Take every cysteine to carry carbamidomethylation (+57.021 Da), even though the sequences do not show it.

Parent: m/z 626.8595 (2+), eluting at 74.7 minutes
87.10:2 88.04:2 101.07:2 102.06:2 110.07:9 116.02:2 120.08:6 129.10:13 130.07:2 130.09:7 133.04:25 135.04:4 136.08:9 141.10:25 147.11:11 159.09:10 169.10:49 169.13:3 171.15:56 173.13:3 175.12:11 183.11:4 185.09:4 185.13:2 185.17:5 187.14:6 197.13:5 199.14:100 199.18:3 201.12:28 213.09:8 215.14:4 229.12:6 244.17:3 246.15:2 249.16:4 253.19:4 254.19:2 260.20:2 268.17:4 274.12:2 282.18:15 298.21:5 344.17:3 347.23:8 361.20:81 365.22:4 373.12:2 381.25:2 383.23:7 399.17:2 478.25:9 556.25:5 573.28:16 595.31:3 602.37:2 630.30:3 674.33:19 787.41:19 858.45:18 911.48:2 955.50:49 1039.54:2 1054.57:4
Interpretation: VVVPAITPDWR [almost certain]
Modifications: none; Molecular formula: C59H93N15O15; Calculated mass: 1251.6976 Da; Precursor error: +5.5 ppm; Share of listed intensity explained: 75%; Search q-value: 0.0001; Source protein: NADP-dependent isopropanol dehydrogenase (adh, Q1Q2Z1); Order not shown by the fragments: P8-D9
Explained peaks:
- 88.04: immonium D
- 141.10: internal PA-CO
- 159.09: immonium W
- 169.10: internal PA
- 169.13: internal VP-CO
- 171.15: a2
- 175.12: y1
- 185.09: internal PD-CO
- 185.13: internal AI
- 187.14: internal IT-CO
- 197.13: internal VP
- 199.14: b2
- 213.09: internal PD
- 215.14: internal IT
- 268.17: internal VPA
- 282.18: internal PAI
- 298.21: b3
- 344.17: y2-NH3
- 361.20: y2
- 381.25: internal VPAI
- 383.23: internal PAIT
- 399.17: internal PDW
- 478.25: y8 2+
- 556.25: y4-NH3
- 573.28: y4
- 595.31: internal PAITPD
- 674.33: y5
- 787.41: y6
- 858.45: y7
- 955.50: y8
- 1054.57: y9

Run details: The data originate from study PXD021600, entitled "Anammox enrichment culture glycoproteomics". Organisms in this study: Candidatus Kuenenia stuttgartensis and Candidatus Brocadia sapporoensis. Sample conditions: material: enrichment culture biomass. Cleaved with trypsin. For these measurements the instrument was Q Exactive and fragmentation was done by HCD.